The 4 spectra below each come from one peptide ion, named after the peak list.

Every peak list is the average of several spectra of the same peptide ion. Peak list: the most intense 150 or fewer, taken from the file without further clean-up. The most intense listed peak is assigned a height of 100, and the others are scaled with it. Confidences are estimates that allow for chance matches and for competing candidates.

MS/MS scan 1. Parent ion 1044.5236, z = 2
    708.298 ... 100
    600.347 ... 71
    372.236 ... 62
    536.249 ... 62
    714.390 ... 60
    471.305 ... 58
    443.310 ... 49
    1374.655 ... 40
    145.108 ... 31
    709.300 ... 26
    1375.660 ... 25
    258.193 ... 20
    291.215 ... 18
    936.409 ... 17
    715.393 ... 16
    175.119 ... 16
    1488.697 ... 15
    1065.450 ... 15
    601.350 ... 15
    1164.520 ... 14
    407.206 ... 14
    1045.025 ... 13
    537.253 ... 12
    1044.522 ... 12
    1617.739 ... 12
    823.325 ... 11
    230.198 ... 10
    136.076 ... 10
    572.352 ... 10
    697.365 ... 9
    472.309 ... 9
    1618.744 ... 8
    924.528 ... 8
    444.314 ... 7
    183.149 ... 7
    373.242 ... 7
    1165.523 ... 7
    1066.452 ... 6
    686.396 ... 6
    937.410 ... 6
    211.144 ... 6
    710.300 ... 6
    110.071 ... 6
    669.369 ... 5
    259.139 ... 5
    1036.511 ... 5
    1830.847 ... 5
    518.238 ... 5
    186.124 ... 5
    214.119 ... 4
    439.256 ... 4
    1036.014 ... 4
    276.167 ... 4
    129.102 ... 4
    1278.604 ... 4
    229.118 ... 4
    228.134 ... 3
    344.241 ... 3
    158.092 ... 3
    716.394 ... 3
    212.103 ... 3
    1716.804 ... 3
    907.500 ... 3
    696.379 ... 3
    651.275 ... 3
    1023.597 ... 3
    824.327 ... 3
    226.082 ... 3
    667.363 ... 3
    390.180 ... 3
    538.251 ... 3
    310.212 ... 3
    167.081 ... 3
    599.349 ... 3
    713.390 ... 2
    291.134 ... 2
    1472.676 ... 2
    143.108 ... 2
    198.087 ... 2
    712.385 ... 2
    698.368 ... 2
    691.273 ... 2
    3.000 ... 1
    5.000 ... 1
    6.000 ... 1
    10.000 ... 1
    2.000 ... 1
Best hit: (+144.10)-INVENPIVELDGDEMTR
Probability correct: 0.99
Assigned peaks: 145.11 cleaved tag | 158.09 y1-NH3+ | 175.12 y1+ | 183.15 int PI-CO | 186.12 int NV-CO | 211.14 int PI | 212.10 int NP | 214.12 int NV | 229.12 int VE | 230.20 a1+ | 258.19 b1+ | 259.14 y2-NH3+ | 276.17 y2+ | 310.21 int PIV | 344.24 a2+ | 372.24 b2+ | 373.24 b2+ M+1 | 390.18 y3-NH3+ | 407.21 y3+ | 439.26 int PIVE | 443.31 a3+ | 444.31 a3+ M+1 | 471.31 b3+ | 472.31 b3+ M+1 | 518.24 y4-H2O+ | 536.25 y4+ | 537.25 y4+ M+1 | 538.25 y4+ M+2 | 572.35 a4+ | 600.35 b4+ | 601.35 b4+ M+1 | 651.28 y5+ | 667.36 int PIVELD | 686.40 a5+ | 691.27 y6-NH3+ | 696.38 b5-H2O+ | 697.37 b5-NH3+ | 698.37 b5-NH3+ M+1 | 708.30 y6+ | 709.30 y6+ M+1 | 710.30 y6+ M+2 | 714.39 b5+ | 715.39 b5+ M+1 | 716.39 b5+ M+2 | 823.33 y7+ | 824.33 y7+ M+1 | 907.50 b7-NH3+ | 924.53 b7+ | 936.41 y8+ | 937.41 y8+ M+1 | 1023.60 b8+ | 1036.01 parent-NH3++ | 1036.51 parent-NH3++ M+1 | 1044.52 parent++ | 1045.03 parent++ M+1 | 1065.45 y9+ | 1066.45 y9+ M+1 | 1164.52 y10+ | 1165.52 y10+ M+1 | 1374.66 y12+ | 1375.66 y12+ M+1 | 1488.70 y13+ | 1617.74 y14+ | 1618.74 y14+ M+1 | 1716.80 y15+ | 1830.85 y16+

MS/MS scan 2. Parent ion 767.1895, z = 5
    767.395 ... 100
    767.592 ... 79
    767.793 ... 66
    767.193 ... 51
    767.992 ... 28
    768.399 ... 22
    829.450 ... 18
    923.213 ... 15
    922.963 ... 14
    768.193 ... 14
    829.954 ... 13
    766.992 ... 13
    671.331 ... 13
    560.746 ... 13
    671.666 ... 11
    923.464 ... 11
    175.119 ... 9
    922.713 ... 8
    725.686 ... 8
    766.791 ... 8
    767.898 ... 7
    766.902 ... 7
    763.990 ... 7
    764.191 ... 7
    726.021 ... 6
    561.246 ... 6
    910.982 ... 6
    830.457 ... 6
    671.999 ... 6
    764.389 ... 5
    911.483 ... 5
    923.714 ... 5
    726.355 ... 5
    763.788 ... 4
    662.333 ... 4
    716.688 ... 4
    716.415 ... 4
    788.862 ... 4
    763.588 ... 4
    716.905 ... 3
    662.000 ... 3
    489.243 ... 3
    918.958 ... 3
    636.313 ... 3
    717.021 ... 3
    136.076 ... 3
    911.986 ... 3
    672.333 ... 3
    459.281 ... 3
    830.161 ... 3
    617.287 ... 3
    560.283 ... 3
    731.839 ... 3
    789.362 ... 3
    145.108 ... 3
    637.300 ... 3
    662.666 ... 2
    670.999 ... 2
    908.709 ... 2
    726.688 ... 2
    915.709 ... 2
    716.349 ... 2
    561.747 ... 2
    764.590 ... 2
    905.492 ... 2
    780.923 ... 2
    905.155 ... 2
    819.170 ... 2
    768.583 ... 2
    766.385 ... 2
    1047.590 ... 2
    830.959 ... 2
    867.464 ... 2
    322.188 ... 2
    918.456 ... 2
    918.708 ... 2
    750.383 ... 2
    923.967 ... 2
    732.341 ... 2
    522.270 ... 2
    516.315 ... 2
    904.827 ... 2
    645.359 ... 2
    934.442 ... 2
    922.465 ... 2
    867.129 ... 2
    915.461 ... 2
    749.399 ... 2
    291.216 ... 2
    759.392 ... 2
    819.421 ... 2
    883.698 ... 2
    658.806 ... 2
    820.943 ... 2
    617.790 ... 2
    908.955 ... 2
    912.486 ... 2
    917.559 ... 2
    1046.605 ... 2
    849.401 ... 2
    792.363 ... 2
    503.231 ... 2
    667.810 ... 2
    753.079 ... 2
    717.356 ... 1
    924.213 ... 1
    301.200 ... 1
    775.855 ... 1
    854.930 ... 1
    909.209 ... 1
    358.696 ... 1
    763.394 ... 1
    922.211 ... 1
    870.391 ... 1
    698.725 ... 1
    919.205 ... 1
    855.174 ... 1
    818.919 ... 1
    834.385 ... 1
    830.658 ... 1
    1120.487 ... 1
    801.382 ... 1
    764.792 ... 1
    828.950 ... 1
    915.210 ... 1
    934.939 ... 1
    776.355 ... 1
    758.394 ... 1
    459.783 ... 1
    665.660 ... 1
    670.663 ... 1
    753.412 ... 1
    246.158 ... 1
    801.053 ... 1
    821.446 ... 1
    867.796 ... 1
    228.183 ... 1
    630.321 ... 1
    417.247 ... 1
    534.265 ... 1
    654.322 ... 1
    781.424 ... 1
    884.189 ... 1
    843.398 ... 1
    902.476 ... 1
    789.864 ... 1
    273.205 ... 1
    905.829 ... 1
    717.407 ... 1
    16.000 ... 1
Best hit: (+144.10)-GVGSDRC(+57.02)EDITQNYK(+144.10)YPEGSLQEK(+144.10)EVLER
Probability correct: 0.99
Assigned peaks: 136.08 immonium Y | 145.11 cleaved tag | 175.12 y1+ | 273.21 a2+ | 301.20 b2+ | 358.70 b6++ | 417.25 y3+ | 459.28 y6++ | 459.78 y6++ M+1 | 503.23 b8++ | 516.32 y4+ | 560.28 b5+ | 560.75 b9++ | 561.25 b9++ M+1 | 561.75 b9++ M+2 | 617.29 b10++ | 617.79 b10++ M+1 | 645.36 y5+ | 658.81 b11-H2O++ | 667.81 b11++ | 671.33 b15+++ | 671.67 b15+++ M+1 | 672.00 b15+++ M+2 | 672.33 b15+++ M+3 | 725.69 b16+++ | 726.02 b16+++ M+1 | 726.36 b16+++ M+2 | 726.69 b16+++ M+3 | 731.84 b12++ | 732.34 b12++ M+1 | 763.59 parent-H2O^5 | 763.79 parent-NH3^5 | 763.99 parent-NH3^5 M+1 | 764.19 parent-NH3^5 M+2 | 764.39 parent-NH3^5 M+3 | 767.19 parent^5 | 767.40 parent^5 M+1 | 767.59 parent^5 M+2 | 767.79 parent^5 M+3 | 780.92 y12++ | 781.42 y12++ M+1 | 788.86 b13++ | 789.36 b13++ M+1 | 789.86 b13++ M+2 | 801.05 b18+++ | 801.38 b18+++ M+1 | 820.94 y13-NH3++ | 821.45 y13-NH3++ M+1 | 829.45 y13++ | 829.95 y13++ M+1 | 830.46 y13++ M+2 | 830.96 y13++ M+3 | 867.13 y19+++ | 867.46 y19+++ M+1 | 867.80 y19+++ M+2 | 870.39 b14++ | 902.48 y14-NH3++ | 904.83 y20+++ | 905.16 y20+++ M+1 | 905.49 y20+++ M+2 | 905.83 y20+++ M+3 | 910.98 y14++ | 911.48 y14++ M+1 | 911.99 y14++ M+2 | 912.49 y14++ M+3 | 917.56 y6+ | 1046.61 y7+ | 1120.49 b9+

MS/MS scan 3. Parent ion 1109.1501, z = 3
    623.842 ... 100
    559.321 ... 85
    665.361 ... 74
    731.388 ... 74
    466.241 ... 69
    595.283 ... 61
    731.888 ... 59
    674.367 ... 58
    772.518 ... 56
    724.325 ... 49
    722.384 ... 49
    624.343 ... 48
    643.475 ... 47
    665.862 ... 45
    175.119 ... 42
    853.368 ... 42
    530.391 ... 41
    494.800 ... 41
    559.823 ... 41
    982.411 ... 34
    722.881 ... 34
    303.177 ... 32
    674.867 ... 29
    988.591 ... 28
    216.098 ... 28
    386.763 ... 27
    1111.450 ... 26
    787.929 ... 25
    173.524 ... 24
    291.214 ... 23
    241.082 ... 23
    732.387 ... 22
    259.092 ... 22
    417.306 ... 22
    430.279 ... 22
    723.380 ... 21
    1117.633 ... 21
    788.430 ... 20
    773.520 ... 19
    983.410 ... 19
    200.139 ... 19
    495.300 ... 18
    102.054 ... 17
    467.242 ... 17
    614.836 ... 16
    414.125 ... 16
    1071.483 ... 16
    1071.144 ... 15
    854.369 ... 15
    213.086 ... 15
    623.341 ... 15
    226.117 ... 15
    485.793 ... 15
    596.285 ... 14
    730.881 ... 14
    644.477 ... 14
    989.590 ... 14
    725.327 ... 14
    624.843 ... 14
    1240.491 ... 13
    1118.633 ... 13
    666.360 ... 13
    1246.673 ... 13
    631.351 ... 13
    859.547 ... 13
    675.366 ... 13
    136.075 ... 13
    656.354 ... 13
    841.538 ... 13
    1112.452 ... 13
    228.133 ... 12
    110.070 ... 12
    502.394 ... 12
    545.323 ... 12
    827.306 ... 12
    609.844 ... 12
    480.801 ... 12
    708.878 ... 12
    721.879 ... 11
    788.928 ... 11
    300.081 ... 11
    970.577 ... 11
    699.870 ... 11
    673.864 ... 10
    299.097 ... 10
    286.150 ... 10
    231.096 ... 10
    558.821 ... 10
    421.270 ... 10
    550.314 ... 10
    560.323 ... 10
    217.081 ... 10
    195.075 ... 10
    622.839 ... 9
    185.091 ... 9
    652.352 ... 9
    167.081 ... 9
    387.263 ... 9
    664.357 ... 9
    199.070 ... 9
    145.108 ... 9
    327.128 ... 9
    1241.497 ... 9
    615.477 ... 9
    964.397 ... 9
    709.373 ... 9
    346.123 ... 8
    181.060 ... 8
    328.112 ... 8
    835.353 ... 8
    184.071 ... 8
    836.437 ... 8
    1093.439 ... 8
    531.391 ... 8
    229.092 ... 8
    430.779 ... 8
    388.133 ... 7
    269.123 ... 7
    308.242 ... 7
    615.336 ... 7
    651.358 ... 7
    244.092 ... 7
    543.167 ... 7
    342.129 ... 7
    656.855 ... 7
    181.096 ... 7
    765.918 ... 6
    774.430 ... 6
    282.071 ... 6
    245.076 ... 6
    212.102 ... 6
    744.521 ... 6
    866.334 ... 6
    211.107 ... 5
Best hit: (+144.10)-K(+144.10)IIESEEETNINS(+79.97)DDEEEEEEYQR
Probability correct: 0.95
Assigned peaks: 102.05 immonium E | 136.08 immonium Y | 145.11 cleaved tag | 175.12 y1+ | 199.07 int ES-H2O | 200.14 int NI-CO | 213.09 int ET-H2O | 216.10 int TN | 217.08 int ES | 228.13 int NI | 231.10 int ET | 241.08 int EE-H2O | 245.08 int DE | 259.09 int EE | 286.15 y2-NH3+ | 303.18 y2+ | 328.11 int ESE-H2O | 346.12 int ESE | 386.76 b4++ | 387.26 b4++ M+1 | 388.13 int EEE | 417.31 b1+ | 421.27 b5-H2O++ | 430.28 b5++ | 430.78 b5++ M+1 | 466.24 y3+ | 467.24 y3+ M+1 | 485.79 b6-H2O++ | 494.80 b6++ | 495.30 b6++ M+1 | 502.39 a2+ | 530.39 b2+ | 531.39 b2+ M+1 | 550.31 b7-H2O++ | 559.32 b7++ | 559.82 b7++ M+1 | 560.32 b7++ M+2 | 595.28 y4+ | 596.29 y4+ M+1 | 614.84 b8-H2O++ | 615.34 b8-H2O++ M+1 | 615.48 a3+ | 623.84 b8++ | 624.34 b8++ M+1 | 624.84 b8++ M+2 | 643.48 b3+ | 644.48 b3+ M+1 | 665.36 b9-H2O++ | 665.86 b9-H2O++ M+1 | 666.36 b9-H2O++ M+2 | 674.37 b9++ | 674.87 b9++ M+1 | 675.37 b9++ M+2 | 722.38 b10-H2O++ | 722.88 b10-H2O++ M+1 | 723.38 b10-H2O++ M+2 | 724.33 y5+ | 725.33 y5+ M+1 | 731.39 b10++ | 731.89 b10++ M+1 | 732.39 b10++ M+2 | 744.52 a4+ | 772.52 b4+ | 773.52 b4+ M+1 | 787.93 b11++ | 788.43 b11++ M+1 | 788.93 b11++ M+2 | 827.31 y13-H3PO4++ | 835.35 y6-H2O+ | 836.44 b12-NH3++ | 841.54 b5-H2O+ | 853.37 y6+ | 854.37 y6+ M+1 | 859.55 b5+ | 964.40 y7-H2O+ | 970.58 b6-H2O+ | 982.41 y7+ | 983.41 y7+ M+1 | 988.59 b6+ | 989.59 b6+ M+1 | 1093.44 y8-H2O+ | 1111.45 y8+ | 1112.45 y8+ M+1 | 1117.63 b7+ | 1118.63 b7+ M+1 | 1240.49 y9+ | 1241.50 y9+ M+1 | 1246.67 b8+

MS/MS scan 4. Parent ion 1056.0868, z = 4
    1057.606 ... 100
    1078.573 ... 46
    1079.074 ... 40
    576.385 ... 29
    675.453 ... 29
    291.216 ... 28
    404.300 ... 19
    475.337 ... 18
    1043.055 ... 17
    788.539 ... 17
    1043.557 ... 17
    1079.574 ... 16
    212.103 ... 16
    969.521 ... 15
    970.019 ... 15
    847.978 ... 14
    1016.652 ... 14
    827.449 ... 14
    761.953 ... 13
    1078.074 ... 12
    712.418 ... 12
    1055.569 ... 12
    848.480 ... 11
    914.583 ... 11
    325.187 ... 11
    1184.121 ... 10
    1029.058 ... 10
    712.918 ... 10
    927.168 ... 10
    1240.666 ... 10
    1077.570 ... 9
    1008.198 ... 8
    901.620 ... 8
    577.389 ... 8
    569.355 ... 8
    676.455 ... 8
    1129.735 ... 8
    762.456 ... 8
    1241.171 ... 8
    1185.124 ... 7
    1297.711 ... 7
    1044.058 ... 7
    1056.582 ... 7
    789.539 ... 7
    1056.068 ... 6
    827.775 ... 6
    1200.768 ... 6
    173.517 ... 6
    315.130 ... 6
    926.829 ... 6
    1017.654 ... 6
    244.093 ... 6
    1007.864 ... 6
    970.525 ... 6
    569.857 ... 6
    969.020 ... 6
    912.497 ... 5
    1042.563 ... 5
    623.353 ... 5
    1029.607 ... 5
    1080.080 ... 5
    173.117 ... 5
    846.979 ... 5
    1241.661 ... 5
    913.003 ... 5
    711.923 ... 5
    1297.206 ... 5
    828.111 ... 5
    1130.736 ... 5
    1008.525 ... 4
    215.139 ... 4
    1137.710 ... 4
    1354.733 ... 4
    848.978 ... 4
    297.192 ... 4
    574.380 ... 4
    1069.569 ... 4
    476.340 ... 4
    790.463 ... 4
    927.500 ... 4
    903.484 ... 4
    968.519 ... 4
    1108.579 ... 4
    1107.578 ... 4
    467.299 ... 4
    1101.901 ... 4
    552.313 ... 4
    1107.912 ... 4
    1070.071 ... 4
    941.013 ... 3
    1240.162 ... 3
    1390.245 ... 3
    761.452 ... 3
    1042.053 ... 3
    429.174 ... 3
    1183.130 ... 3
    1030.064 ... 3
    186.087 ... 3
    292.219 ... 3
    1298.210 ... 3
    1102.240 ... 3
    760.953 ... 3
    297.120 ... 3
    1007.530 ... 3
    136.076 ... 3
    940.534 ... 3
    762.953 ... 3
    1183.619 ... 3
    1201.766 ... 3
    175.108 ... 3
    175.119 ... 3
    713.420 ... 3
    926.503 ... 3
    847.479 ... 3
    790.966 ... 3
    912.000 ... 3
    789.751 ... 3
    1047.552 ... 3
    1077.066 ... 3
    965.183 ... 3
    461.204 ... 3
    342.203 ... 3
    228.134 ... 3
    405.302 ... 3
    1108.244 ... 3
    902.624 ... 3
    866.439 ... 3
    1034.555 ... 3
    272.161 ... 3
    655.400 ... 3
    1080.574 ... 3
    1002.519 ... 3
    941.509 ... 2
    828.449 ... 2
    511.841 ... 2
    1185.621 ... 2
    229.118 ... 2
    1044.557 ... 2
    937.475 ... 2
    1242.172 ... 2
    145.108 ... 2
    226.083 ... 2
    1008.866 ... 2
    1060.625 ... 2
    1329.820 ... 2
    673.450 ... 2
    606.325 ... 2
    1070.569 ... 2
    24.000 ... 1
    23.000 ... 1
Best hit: (+144.10)-K(+144.10)K(+144.10)YGIDATNVGDEGGFAPNILNANEALDLLVTAIK(+144.10)
Probability correct: 0.99
Assigned peaks: 136.08 immonium Y | 145.11 cleaved tag | 186.09 int NA | 212.10 int PN | 226.08 int NE-H2O | 228.13 int NI | 229.12 int ID | 244.09 int NE | 272.16 int VTA | 291.22 y1+ | 292.22 y1+ M+1 | 297.12 int ANE-H2O | 315.13 int ANE | 325.19 int PNI | 342.20 int LDL | 404.30 y2+ | 405.30 y2+ M+1 | 429.17 int NANE | 475.34 y3+ | 476.34 y3+ M+1 | 511.84 b5++ | 552.31 int PNILN | 569.36 b6++ | 569.86 b6++ M+1 | 576.39 y4+ | 577.39 y4+ M+1 | 623.35 int PNILNA | 655.40 b8++ | 675.45 y5+ | 676.46 y5+ M+1 | 712.42 b9++ | 712.92 b9++ M+1 | 713.42 b9++ M+2 | 761.95 b10++ | 762.46 b10++ M+1 | 762.95 b10++ M+2 | 788.54 y6+ | 789.54 y6+ M+1 | 789.75 b19+++ | 790.46 b11++ | 790.97 b11++ M+1 | 827.45 b20+++ | 827.78 b20+++ M+1 | 828.11 b20+++ M+2 | 828.45 b20+++ M+3 | 847.98 b12++ | 848.48 b12++ M+1 | 848.98 b12++ M+2 | 901.62 y7+ | 902.62 y7+ M+1 | 912.50 b13++ | 913.00 b13++ M+1 | 926.83 b23+++ | 927.17 b23+++ M+1 | 927.50 b23+++ M+2 | 941.01 b14++ | 941.51 b14++ M+1 | 969.52 b15++ | 970.02 b15++ M+1 | 970.53 b15++ M+2 | 1016.65 y8+ | 1017.65 y8+ M+1 | 1043.06 b16++ | 1043.56 b16++ M+1 | 1044.06 b16++ M+2 | 1044.56 b16++ M+3 | 1069.57 b17-H2O++ | 1070.07 b17-H2O++ M+1 | 1070.57 b17-H2O++ M+2 | 1078.57 b17++ | 1079.07 b17++ M+1 | 1079.57 b17++ M+2 | 1080.08 b17++ M+3 | 1107.58 b28+++ | 1107.91 b28+++ M+1 | 1108.24 b28+++ M+2 | 1108.58 b28+++ M+3 | 1129.74 y9+ | 1130.74 y9+ M+1 | 1137.71 b6+ | 1184.12 b19++ | 1200.77 y10+ | 1201.77 y10+ M+1 | 1240.67 b20++ | 1241.17 b20++ M+1 | 1241.66 b20++ M+2 | 1242.17 b20++ M+3 | 1297.21 b21++ | 1297.71 b21++ M+1 | 1298.21 b21++ M+2 | 1329.82 y11+

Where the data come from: Sample origin: Plasmodium falciparum. Fragmentation mode: HCD.